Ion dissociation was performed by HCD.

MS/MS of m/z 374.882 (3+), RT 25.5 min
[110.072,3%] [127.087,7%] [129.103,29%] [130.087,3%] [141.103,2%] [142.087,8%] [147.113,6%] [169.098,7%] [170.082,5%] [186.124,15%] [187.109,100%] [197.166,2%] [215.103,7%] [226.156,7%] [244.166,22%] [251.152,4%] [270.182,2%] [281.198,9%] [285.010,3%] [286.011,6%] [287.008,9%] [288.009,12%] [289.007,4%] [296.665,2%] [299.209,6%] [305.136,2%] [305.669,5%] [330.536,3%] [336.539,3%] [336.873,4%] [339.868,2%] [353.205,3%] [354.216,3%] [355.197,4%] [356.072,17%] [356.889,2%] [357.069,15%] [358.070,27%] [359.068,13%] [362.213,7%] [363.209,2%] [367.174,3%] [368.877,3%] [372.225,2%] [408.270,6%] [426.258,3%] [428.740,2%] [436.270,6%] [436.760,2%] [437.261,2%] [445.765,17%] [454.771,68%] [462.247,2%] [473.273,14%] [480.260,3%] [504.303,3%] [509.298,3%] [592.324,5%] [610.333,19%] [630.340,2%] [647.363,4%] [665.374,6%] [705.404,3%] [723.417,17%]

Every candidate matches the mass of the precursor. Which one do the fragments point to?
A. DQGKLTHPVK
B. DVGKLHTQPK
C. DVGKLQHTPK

B, that is, DVGKLHTQPK. b and y ions matched: 2 for A, 12 for B and 10 for C.

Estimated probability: 0.99
Fragment annotation: 187.11 (a2), 454.77 (y8++), 129.10 (y1-H2O), 244.17 (y2), 610.33 (y5), 723.42 (y6), 445.77 (y8-H2O++), 186.12 (GK internal), 473.27 (y4), 362.21 (y6++), 226.16 (y2-H2O), 215.10 (b2), 436.27 (GKLH internal), 299.21 (GKL internal), 147.11 (y1), 592.32 (y5-H2O), 305.67 (y5++), 355.20 (y3-NH3), 251.15 (LH internal), 336.87 (y9+++ isotope), 480.26 (LHTQ internal), 110.07 (immonium H), 368.88 (prec-H2O+++), 504.30 (y9++), 354.22 (y3-H2O), 336.54 (y9+++), 705.40 (y6-H2O), 426.26 (y7++), 367.17 (HTQ internal), 130.09 (y1-NH3), 353.21 (y6-H2O++), 296.67 (y5-H2O++), 372.23 (y3)